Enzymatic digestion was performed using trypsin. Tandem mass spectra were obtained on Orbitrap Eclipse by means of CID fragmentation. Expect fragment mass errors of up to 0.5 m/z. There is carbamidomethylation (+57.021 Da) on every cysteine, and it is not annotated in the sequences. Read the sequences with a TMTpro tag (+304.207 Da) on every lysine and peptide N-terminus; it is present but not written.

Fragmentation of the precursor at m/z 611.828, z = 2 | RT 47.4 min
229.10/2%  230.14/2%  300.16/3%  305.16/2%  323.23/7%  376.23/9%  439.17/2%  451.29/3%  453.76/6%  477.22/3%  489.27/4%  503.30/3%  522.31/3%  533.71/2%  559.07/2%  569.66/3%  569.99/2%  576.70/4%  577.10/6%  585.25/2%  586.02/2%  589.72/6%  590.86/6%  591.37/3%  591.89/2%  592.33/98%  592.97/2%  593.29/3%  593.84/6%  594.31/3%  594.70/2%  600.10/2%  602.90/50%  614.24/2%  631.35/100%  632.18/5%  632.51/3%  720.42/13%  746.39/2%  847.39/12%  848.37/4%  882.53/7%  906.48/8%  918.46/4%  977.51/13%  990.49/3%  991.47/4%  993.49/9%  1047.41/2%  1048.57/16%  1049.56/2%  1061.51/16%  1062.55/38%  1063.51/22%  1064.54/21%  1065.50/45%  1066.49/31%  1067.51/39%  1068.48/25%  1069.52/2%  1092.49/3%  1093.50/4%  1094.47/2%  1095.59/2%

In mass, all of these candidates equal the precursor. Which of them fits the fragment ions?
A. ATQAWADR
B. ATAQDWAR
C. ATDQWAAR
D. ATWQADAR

Answer: C (ATDQWAAR). The b and y ions that match come to 5 for A, 6 for B, 11 for C and 6 for D.

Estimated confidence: 99%
Fragment annotation:
229.10 → y2-NH3
300.16 → y3-NH3
376.23 → b1
477.22 → b2
503.30 → y4
592.33 → b3
602.90 → precursor-H2O++
614.24 → y5-NH3
631.35 → y5
632.18 → y5 iso1
720.42 → b4
746.39 → y6
847.39 → y7
848.37 → y7 iso1
906.48 → b5
977.51 → b6
1048.57 → b7
1049.56 → b7 iso1